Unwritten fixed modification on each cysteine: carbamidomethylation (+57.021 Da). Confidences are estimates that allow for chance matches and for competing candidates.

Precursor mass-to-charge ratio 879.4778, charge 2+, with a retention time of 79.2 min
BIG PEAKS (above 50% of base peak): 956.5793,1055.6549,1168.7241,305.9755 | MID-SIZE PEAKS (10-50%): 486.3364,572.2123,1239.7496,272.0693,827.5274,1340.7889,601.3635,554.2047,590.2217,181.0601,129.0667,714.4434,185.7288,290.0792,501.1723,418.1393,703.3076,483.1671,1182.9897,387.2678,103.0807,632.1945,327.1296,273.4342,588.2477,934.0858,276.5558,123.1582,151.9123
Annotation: b2-H2O (272.07), b2 (290.08), y3 (387.27), b3 (418.14), y4 (486.34), b4-H2O (501.17), b5-H2O (572.21), b5 (590.22), y5 (601.36), b6 (703.31), y6 (714.44), y7 (827.53), y8 (956.58), y9 (1055.65), y10 (1168.72), y11 (1239.75), y12 (1340.79)
Best candidate: (ac)-SCQTALVEILDVIVR (90%)
Mods: acetylation on the N-terminus; Chemical formula: C76H132N20O25S; Error: +1.0 ppm; Bond coverage: 11 of 14; Protein's organism: Homo sapiens; Precursor neutral mass: 1756.941 Da; Order taken from the database: S1-C2, I13-R15

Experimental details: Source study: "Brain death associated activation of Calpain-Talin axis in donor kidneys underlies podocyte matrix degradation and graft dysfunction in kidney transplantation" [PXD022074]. Material from Homo sapiens was analysed. Sample conditions: run type: fraction series; material: kidney cortex biopsy, pooled; fraction: gel slice 07. The proteins had been digested by trypsin. The instrument was Q Exactive HF.